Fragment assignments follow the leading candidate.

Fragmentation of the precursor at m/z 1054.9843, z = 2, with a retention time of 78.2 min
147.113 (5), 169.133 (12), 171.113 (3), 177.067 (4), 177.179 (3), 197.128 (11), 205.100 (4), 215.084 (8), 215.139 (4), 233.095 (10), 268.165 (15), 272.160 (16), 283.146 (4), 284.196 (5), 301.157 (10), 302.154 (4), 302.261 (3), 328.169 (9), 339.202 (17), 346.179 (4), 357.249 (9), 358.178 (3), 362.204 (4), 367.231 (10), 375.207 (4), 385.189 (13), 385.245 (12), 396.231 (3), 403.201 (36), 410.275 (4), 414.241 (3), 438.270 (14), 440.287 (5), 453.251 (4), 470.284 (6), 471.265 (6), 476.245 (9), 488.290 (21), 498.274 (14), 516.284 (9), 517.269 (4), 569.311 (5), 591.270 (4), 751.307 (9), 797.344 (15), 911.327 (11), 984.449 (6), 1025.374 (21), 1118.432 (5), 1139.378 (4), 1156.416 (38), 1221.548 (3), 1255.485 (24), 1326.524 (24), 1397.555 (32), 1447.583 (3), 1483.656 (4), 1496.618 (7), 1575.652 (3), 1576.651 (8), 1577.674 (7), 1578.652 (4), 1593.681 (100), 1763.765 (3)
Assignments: 1593.681 (y15); 1156.416 (y10); 403.201 (b4); 1397.555 (y13); 1255.485 (y11); 1326.524 (y12); 488.290 (a5); 1025.374 (y9); 339.202 (internal PVAA); 272.160 (internal TLG); 797.344 (y15^2+); 268.165 (internal GLP); 498.274 (b5-18); 438.270 (internal PVAAV); 385.189 (b4-18); 385.245 (internal TLGL); 169.133 (internal PV-28); 197.128 (internal PV); 911.327 (y8); 233.095 (b2); 367.231 (internal GLPV); 516.284 (b5); 476.245 (y5); 751.307 (y7); 328.169 (b3-18); 1576.651 (y15-17); 215.084 (b2-18); 1496.618 (y14); 284.196 (internal LGL); 147.113 (y1); 569.311 (internal PVAAVM); 215.139 (internal TL); 591.270 (y6); 375.207 (a4); 205.100 (a2); 362.204 (y4); 302.154 (internal AVM); 346.179 (b3); 171.113 (internal LG)
Candidate sequences: {"MTLGLPVAAVMNC[Carbamidomethyl]C[Carbamidomethyl]DNSGAK": "high"}
Modified residues: carbamidomethylation on C13 and carbamidomethylation on C14
Calculated monoisotopic mass: 2107.9523 Da
Precursor error: +0.8 ppm
Share of listed intensity explained: 84%
Backbone bonds with an ion: 16 of 19
Precursor neutral mass: 2107.954 Da

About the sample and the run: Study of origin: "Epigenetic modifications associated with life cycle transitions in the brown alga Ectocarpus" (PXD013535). The material is from Ectocarpus siliculosus. The sample: strain: Ec32; material: histones from isolated nuclei; extract: acid-extracted histones, SDS-PAGE gel band, protease digest. The peptides come from proteins digested with trypsin. Fragment spectra were generated by HCD and measured on Q Exactive HF-X.